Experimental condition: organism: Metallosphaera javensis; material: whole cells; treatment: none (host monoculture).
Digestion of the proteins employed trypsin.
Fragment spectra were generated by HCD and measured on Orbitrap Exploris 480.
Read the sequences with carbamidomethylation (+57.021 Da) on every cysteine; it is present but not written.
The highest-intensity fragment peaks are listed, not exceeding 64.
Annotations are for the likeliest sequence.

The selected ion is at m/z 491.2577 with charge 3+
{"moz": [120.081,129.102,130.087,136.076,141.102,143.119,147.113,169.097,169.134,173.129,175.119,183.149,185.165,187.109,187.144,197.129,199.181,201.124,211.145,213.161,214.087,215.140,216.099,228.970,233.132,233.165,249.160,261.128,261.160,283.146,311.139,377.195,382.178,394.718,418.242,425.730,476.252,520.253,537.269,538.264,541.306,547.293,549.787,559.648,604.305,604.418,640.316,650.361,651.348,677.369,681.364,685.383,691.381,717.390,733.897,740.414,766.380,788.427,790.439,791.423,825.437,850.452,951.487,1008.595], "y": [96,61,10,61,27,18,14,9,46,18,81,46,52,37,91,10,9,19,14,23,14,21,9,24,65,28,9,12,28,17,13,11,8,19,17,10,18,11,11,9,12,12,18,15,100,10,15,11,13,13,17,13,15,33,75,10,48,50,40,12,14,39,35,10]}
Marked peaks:
* 175.119 = y1
* 418.242 = y3
* 604.305 = y5
* 717.390 = y6
* 788.427 = y7
* 394.718 = y7++
* 951.487 = y8
* 476.252 = y8++
* 549.787 = y9++
* 261.128 = b2
* 197.129 = b2-CH4SO
* 691.381 = b6-CH4SO
* 850.452 = b7-H2O
* 233.132 = a2
* 382.178 = int FYA
* 120.081 = imm F
* 136.076 = imm Y
ID: M[Oxidation]IIFYAIGEKDR, 0.99
Calculated mass: 1470.7541 Da | Precursor mass error: -1.9 ppm | Bond coverage: 8 of 11 | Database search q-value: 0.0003 | Observed mass: 1470.751 Da